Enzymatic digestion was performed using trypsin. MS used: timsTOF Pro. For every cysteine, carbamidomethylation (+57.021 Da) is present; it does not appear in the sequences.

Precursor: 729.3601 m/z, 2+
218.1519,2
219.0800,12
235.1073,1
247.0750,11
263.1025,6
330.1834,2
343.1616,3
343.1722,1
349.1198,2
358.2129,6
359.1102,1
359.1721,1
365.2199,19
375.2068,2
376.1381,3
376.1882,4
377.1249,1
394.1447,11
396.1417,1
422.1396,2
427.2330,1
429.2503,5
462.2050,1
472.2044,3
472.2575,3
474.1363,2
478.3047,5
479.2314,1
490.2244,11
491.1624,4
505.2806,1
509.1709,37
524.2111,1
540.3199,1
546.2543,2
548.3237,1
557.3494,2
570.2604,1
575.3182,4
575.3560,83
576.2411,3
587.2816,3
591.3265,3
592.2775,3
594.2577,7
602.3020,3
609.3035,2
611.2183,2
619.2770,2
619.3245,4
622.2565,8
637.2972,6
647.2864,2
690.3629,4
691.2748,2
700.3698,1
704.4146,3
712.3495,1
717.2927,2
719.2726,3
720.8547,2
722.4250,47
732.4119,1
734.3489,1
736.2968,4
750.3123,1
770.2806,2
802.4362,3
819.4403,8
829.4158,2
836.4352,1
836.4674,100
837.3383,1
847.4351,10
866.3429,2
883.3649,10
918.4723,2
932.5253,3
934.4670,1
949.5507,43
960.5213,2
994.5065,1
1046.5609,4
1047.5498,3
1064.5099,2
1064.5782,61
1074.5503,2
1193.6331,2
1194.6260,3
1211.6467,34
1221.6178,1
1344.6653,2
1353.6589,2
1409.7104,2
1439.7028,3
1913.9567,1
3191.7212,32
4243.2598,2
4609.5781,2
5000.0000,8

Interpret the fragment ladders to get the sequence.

Converting the precursor at m/z 729.3601 (2+) to neutral mass gives 1456.706 Da.

Beginning at water plus a proton (19.018), read the y ions from the C-terminus:
y2 218.1519: +199.1341 = possibly A + K
y3 365.2199: +147.0680 = F
y4 478.3047: +113.0848 = L/I
y5 575.3560: +97.0513 = P
y6 722.4250: +147.0690 = F
y7 836.4674: +114.0424 = N
y8 949.5507: +113.0833 = L/I
y9 1064.5782: +115.0275 = D
y10 1211.6467: +147.0685 = F
The whole peptide (MH+) lies 246.07 above the last y ion, matching possibly D + M

With a proton (1.007) as the starting point, the b ladder from the N-terminus reads:
b2 247.0750: +246.0677 = possibly D + M
b3 394.1447: +147.0697 = F
b4 509.1709: +115.0262 = D
b5 622.2565: +113.0856 = L/I
b6 736.2968: +114.0403 = N
b7 883.3649: +147.0681 = F

Putting the steps together: [gap 246.0677]FDLNFPLF[gap 199.1341]. This is not a full sequence. Read L as L or I.

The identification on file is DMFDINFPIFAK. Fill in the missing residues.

The gap of 246.0677 is DM, calculated 246.067.
The gap of 199.1341 is AK, calculated 199.132.
Total: 1456.706 Da calculated, 1456.706 Da from the precursor.

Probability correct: 99%
Assigned peaks:
y2 218.1519
a2 219.0800
int. FD-CO 235.1073
b2 247.0750
int. FD 263.1025
int. DIN 343.1616
int. FPI 358.2129
int. NFP 359.1721
y3 365.2199
int. FDI 376.1882
b3 394.1447
int. PIFA 429.2503
int. INFP 472.2575
y4 478.3047
b4-H2O 491.1624
int. FPIF 505.2806
b4 509.1709
y5 575.3560
a5 594.2577
b5 622.2565
b6-NH3 719.2726
precursor-NH3^2 720.8547
y6 722.4250
b6 736.2968
y7-NH3 819.4403
y7 836.4674
b7-NH3 866.3429
b7 883.3649
y8-NH3 932.5253
y8 949.5507
y9-H2O 1046.5609
y9-NH3 1047.5498
y9 1064.5782
y10-H2O 1193.6331
y10-NH3 1194.6260
y10 1211.6467